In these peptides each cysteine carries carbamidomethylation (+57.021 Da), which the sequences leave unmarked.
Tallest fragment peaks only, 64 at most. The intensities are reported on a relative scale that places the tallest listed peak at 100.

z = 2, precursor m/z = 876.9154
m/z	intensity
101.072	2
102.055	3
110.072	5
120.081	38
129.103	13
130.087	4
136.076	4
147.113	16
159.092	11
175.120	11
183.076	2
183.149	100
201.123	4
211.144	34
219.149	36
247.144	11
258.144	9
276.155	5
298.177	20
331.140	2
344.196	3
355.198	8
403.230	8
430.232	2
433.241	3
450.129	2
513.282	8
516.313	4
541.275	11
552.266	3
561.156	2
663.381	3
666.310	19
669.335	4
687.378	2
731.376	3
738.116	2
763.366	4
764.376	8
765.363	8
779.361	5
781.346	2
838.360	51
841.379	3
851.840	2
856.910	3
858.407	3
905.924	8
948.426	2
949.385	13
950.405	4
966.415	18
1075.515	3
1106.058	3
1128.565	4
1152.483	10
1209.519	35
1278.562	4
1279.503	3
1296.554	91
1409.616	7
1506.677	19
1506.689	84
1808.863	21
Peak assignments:
* 101.072 = Q immonium
* 102.055 = E immonium
* 120.081 = F immonium
* 129.103 = y1-H2O+
* 130.087 = y1-NH3+
* 147.113 = y1+
* 159.092 = W immonium
* 183.149 = int PI-CO
* 201.123 = int IS
* 211.144 = int PI
* 219.149 = a2+
* 247.144 = b2+
* 258.144 = y2-H2O+
* 276.155 = y2+
* 298.177 = int PIS
* 331.140 = int SGW
* 344.196 = b3+
* 355.198 = int PISG
* 450.129 = int GDNM[Dioxidation]
* 541.275 = int PISGW
* 552.266 = y4+
* 666.310 = y5+
* 669.335 = int PISGWQ
* 781.346 = y6+
* 838.360 = y7+
* 949.385 = y8-NH3+
* 966.415 = y8+
* 1152.483 = y9+
* 1209.519 = y10+
* 1278.562 = y11-H2O+
* 1279.503 = y11-NH3+
* 1296.554 = y11+
* 1409.616 = y12+
* 1506.689 = y13+
Sequences that fit:
1. FVPISGWQGDNM[Dioxidation]IEK (0.90)
PTMs: dioxidation on M12
Calculated mass: 1751.8189 Da
Error: -1.5 ppm
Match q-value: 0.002
Observed mass: 1751.816 Da
Order not shown by the fragments: F1-V2, M12-I13

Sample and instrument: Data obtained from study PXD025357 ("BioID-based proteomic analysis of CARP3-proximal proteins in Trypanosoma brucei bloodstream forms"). The sample under study is from Trypanosoma brucei. Conditions of this sample: material: cells; time: bloodstream form. Proteolytic enzyme: trypsin. Which instrument? Q Exactive. Fragments with a clear isotope pattern were recalculated as singly charged ions.